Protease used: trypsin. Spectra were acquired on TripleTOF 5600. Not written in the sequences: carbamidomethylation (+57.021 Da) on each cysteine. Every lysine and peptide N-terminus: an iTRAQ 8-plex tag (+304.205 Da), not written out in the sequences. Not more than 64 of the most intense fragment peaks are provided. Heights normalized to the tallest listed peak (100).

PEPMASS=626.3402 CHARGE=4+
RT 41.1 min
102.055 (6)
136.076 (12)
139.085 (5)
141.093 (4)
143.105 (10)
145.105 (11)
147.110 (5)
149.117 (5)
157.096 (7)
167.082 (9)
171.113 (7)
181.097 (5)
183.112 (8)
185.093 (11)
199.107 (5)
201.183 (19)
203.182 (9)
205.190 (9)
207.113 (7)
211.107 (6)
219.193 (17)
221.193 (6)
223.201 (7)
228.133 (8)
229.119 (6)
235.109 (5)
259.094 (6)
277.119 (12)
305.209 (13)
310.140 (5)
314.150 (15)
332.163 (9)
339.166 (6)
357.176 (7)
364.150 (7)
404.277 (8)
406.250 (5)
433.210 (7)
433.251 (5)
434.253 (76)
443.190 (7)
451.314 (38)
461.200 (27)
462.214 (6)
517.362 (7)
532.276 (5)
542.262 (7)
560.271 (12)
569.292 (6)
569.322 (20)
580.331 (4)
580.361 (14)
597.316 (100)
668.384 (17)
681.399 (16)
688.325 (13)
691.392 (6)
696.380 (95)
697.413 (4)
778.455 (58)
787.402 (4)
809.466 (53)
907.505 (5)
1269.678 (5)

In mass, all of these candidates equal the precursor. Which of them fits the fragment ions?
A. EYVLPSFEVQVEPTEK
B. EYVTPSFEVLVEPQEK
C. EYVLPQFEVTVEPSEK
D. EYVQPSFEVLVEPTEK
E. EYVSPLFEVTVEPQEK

EYVLPSFEVQVEPTEK (A). Count of matched b and y ions: 10 for A, 5 for B, 6 for C, 8 for D and 6 for E.

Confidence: 0.99
What each peak is:
102.055 Imm-E
136.076 Imm-Y
157.096 int. PS-CO
167.082 int. PS-H2O
171.113 int. PT-CO
181.097 int. PT-H2O
185.093 int. PS
199.107 int. PT
211.107 int. EV-H2O
228.133 int. VQ
229.119 int. EV
277.119 int. FE
305.209 intact tag
339.166 int. EVQ-H2O
357.176 int. EVQ
364.150 int. SFE
406.250 a(1)
434.253 b(1)
451.314 y(1)
461.200 int. PSFE
560.271 int. PSFEV
569.322 a(2)
580.361 y(2)
597.316 b(2)
668.384 a(3)
681.399 y(3)
688.325 int. PSFEVQ
696.380 b(3)
778.455 y(4)
809.466 b(4)
907.505 y(5)
1269.678 b(8)